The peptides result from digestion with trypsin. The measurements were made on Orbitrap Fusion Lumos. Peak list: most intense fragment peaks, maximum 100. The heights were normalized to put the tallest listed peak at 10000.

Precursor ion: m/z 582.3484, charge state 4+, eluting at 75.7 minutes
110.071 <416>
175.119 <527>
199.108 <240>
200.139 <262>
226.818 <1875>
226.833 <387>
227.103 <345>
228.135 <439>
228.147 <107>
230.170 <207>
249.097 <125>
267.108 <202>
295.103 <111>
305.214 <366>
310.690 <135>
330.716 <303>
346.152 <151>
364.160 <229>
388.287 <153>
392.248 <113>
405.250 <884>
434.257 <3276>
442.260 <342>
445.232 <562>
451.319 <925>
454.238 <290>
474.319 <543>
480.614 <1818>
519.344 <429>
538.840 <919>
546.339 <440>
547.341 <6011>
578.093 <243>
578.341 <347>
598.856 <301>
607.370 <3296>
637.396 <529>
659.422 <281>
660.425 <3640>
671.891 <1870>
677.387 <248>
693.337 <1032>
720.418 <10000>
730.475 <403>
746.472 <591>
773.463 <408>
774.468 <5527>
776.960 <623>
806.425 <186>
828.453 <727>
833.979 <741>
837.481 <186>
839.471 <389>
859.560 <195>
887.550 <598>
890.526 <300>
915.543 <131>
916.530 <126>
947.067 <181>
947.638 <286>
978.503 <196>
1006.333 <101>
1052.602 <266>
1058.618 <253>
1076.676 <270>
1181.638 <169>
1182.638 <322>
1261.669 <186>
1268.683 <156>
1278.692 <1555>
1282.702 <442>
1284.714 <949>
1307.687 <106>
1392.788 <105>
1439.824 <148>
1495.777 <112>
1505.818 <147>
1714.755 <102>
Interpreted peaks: imm H (110.071), y1 (175.119), PE-CO internal (199.108), LN-CO internal (200.139), PE internal (227.103), LN internal (228.135), EH-H2O internal (249.097), EH internal (267.108), cleaved tag (305.214), PEH-H2O internal (346.152), PEH internal (364.160), y7+++ (405.250), b1 (434.257), y5++ (474.319), y9+++ (480.614), a2 (519.344), y6++ (538.840), b2 (547.341), parent-NH3++++ (578.093), parent-NH3++++ isotope (578.341), y7-NH3++ (598.856), y7++ (607.370), b3 (660.425), y8++ (671.891), y9++ (720.418), a4 (746.472), b4 (774.468), y10++ (776.960), y11++ (833.979), a5 (859.560), b5 (887.550), y12++ (890.526), y13++ (947.067), y5 (947.638), y6 (1076.676), y9 (1439.824)
Top hit: [TMTpro]-EILNLPEHELNK[TMTpro]LR - almost certain, 99%
Modified residues: a TMTpro tag on the N-terminus and a TMTpro tag on K12
Explained intensity: 75%
Bond coverage: 10 of 13
Order taken from the database: L10-L13
Further peaks fit a co-eluting peptide: [TMTpro]-SADDITAMWK[TMTpro] (3+, m/z 582.65): y1 (451.319), y2 (637.396), b4 (693.337), b5 (806.425), y4 (839.471), b7 (978.503)